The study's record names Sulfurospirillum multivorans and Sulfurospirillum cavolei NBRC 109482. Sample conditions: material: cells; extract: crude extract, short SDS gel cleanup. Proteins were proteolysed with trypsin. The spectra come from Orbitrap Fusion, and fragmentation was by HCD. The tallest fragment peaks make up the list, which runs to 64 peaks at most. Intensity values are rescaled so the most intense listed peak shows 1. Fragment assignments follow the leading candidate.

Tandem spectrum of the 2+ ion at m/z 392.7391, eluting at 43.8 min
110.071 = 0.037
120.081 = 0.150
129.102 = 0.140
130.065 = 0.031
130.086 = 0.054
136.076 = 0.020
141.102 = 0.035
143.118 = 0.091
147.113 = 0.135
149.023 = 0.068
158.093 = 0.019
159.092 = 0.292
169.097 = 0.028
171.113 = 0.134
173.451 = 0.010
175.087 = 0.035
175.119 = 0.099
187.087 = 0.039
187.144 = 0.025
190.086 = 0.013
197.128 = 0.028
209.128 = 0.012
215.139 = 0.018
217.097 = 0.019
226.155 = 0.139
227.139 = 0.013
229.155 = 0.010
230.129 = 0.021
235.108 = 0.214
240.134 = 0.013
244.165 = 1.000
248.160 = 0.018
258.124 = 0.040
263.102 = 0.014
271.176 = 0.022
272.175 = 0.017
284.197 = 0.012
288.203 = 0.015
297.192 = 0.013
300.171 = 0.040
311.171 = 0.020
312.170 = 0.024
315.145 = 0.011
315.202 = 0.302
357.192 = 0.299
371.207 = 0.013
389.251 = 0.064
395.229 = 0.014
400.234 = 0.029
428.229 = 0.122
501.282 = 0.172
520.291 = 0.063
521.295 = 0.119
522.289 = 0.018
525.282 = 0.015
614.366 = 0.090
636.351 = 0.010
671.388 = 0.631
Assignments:
| m/z | ion |
|---|---|
| 244.165 | y2 |
| 671.388 | y6 |
| 315.202 | y3 |
| 357.192 | GLW internal |
| 159.092 | imm. W |
| 501.282 | y4 |
| 129.102 | y1-H2O |
| 226.155 | y2-H2O |
| 147.113 | y1 |
| 171.113 | b2 |
| 428.229 | GLWA internal |
| 143.118 | a2 |
| 614.366 | y5 |
| 130.086 | y1-NH3 |
| 300.171 | LW internal |
| 258.124 | WA internal |
| 141.102 | AP-CO internal |
| 169.097 | AP internal |
| 230.129 | WA-CO internal |
| 272.175 | LW-CO internal |
| 227.139 | y2-NH3 |
| 297.192 | y3-H2O |
| 371.207 | LWA internal |
| 284.197 | b3 |
Assignment: IGLWAPK (confident)
Bond coverage: 6 of 6
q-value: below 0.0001
Neutral mass: 783.464 Da
Order not shown by the fragments: none